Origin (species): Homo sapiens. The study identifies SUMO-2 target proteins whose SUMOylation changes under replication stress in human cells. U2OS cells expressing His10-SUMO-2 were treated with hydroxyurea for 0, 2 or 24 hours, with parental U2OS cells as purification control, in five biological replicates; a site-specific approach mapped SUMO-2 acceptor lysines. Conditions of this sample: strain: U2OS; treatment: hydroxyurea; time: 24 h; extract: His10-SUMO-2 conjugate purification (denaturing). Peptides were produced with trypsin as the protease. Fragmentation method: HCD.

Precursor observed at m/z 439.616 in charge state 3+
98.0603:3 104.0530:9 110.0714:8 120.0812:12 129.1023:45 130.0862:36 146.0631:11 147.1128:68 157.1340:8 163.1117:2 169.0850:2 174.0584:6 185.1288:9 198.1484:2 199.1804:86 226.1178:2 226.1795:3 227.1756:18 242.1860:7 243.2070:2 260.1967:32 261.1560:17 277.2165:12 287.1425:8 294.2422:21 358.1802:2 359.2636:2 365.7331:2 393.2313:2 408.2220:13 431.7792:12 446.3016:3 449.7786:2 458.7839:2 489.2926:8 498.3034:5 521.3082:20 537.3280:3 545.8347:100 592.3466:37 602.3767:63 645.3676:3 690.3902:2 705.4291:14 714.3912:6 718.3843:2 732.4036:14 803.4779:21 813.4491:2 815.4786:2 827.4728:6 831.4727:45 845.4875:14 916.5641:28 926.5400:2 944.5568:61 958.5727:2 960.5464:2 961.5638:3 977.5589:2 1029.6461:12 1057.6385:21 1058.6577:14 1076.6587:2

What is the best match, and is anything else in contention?
ILLDRLFSVLK (firm, 99%)

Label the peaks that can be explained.
147.1128,y(1)
260.1967,y(2)
359.2636,y(3)
446.3016,y(4)
431.7792,y(7)++
489.2926,y(8)++
545.8347,y(9)++
602.3767,y(10)++
227.1756,b(2)
958.5727,b(8)
1057.6385,b(9)
129.1023,y(1)-H2O
130.0862,y(1)-NH3
242.1860,y(2)-H2O
960.5464,y(8)-NH3
199.1804,a(2)
1029.6461,a(9)
498.3034,internal LLDR
120.0812,immonium F

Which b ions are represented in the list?
b2, b8 and b9.